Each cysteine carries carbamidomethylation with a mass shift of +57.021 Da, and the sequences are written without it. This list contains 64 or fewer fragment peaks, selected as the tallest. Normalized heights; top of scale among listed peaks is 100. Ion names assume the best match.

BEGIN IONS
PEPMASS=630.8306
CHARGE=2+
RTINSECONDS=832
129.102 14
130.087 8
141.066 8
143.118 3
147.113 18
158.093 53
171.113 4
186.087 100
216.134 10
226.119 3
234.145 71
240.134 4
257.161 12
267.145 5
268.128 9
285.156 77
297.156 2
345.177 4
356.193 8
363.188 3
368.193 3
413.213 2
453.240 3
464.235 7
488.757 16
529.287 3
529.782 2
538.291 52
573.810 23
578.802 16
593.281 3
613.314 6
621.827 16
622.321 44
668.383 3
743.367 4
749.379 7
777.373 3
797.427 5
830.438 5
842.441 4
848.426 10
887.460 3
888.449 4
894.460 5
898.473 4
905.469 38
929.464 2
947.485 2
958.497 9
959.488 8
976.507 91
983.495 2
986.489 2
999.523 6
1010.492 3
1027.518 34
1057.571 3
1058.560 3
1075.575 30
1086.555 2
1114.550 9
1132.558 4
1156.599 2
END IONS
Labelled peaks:
y1 +K	147.113
y2 +S	234.145
y3 +E	363.188
y4 +T	464.235
y5 +E	593.281
y6 +R	749.379
y8 +GV	905.469
y8(2+)	453.240
y9 +A	976.507
y9(2+)	488.757
y10 +V	1075.575
y10(2+)	538.291
y11(2+) +A	573.810
b2 +NA	186.087
b3 +V	285.156
b4 +A	356.193
b5 +G	413.213
b7 +VR	668.383
b8 +E	797.427
b9 +T	898.473
b10 +E	1027.518
b11 +S	1114.550
y1-18	129.102
y1-17	130.087
y2-18	216.134
y3-18	345.177
y7-18	830.438
y8-18	887.460
y8-17	888.449
y9-18	958.497
y9-17	959.488
y10-18	1057.571
y10-18(2+)	529.287
y10-17(2+)	529.782
b3-18	267.145
b3-17	268.128
b10-17	1010.492
a2	158.093
a3	257.161
a10	999.523
a11	1086.555
precursor-18(2+)	621.827
precursor-17(2+)	622.321
internal AV-28	143.118
internal AV	171.113
Ranking:
1. NAVAGVRETESK - 99%
Mods: none

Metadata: Recorded for this sample: run type: standard. Fragmentation: HCD. Sample: chemically synthesised peptides.